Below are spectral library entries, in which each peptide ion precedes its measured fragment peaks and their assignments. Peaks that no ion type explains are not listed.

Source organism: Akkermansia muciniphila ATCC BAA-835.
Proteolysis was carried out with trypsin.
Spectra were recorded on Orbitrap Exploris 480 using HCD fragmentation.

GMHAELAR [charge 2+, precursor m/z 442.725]
104.053[11] [immonium M]
110.071[560] [immonium H]
112.087[15] [immonium R-NH3]
158.093[33] [y1-NH3]
161.074[98] [a2]
175.119[117] [y1]
181.108[37] [int HA-CO]
189.069[12] [b2]
201.087[15] [int AE]
209.104[92] [int HA]
229.130[32] [y2-NH3]
246.156[25] [y2]
269.107[30] [int MH]
298.134[13] [a3]
308.118[168] [b3-H2O]
314.171[17] [int AEL]
320.136[12] [int HAE-H2O]
326.128[211] [b3]
338.146[17] [int HAE]
339.687[25] [y6-H2O++]
342.213[23] [y3-NH3]
348.693[999] [y6++]
359.240[105] [y3]
369.170[14] [a4]
385.208[10] [int AELA]
397.165[43] [b4]
414.214[53] [y7++]
433.719[16] [p-H2O++]
451.226[17] [int HAEL]
470.269[18] [y4-H2O]
488.283[329] [y4]
526.208[33] [b5]
541.308[14] [y5-H2O]
542.296[16] [y5-NH3]
559.320[981] [y5]
639.292[19] [b6]
679.351[15] [y6-NH3]
696.379[330] [y6]
710.332[12] [b7]
Assignment confidence: 0.99

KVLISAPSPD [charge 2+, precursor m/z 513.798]
231.098[999] [y2]
318.130[50] [y3]
341.255[35] [b3]
415.182[127] [y4]
426.345[40] [a4]
454.341[76] [b4]
486.217[53] [y5]
505.281[93] [p-NH3++]
541.372[32] [b5]
584.413[34] [a6]
612.408[167] [b6]
778.483[79] [b8-H2O]
796.494[178] [b8]
799.428[52] [y8]
Assignment confidence: 0.99